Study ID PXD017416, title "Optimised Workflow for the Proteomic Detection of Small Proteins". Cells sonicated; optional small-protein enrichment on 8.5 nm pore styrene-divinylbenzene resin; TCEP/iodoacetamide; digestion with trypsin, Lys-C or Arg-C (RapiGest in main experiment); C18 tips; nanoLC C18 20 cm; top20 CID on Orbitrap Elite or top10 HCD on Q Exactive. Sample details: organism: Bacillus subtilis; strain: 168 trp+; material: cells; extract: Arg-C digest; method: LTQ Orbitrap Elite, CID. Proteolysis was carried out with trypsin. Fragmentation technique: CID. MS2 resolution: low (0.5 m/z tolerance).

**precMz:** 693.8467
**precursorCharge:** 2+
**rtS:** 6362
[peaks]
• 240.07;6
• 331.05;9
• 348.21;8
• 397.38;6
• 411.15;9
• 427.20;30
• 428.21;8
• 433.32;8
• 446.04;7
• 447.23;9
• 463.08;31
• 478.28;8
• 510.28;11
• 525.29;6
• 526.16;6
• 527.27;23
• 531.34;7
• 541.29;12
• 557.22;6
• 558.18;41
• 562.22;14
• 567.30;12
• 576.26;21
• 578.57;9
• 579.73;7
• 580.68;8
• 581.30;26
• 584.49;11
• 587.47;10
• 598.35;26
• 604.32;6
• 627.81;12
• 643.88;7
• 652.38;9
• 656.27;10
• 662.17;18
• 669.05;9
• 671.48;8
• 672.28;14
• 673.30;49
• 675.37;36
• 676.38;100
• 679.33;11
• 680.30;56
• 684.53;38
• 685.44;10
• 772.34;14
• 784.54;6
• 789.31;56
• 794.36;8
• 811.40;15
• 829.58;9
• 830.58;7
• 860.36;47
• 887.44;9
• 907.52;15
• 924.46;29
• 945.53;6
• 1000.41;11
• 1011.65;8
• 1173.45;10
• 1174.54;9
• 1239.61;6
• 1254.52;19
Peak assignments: 463.08 y4, 576.26 y5 +L, 789.31 y7 +VN, 860.36 y8 +A, 527.27 b5, 598.35 b6 +A, 811.40 b8 +VN, 924.46 b9 +L, 1011.65 b10 +S, 1254.52 b12 +NE, 446.04 y4-NH3, 558.18 y5-H2O, 672.28 y6-H2O, 772.34 y7-NH3, 510.28 b5-NH3, 581.30 b6-NH3, 679.33 b7-H2O, 680.30 b7-NH3, 794.36 b8-NH3, 907.52 b9-NH3, 684.53 p-H2O++
Peptide call: AIDNLAVNLSNEN
Match confidence: 0.99
Modifications: none
Chemical formula: C57H95N17O23
Calculated mass: 1385.6787 Da
Precursor mass error: +0.1 ppm
Intensity explained: 48%
Backbone bonds with an ion: 6 of 12
Neutral mass: 1385.679 Da
Stretches of unproven order: A1-L5, V7-N8, N11-E12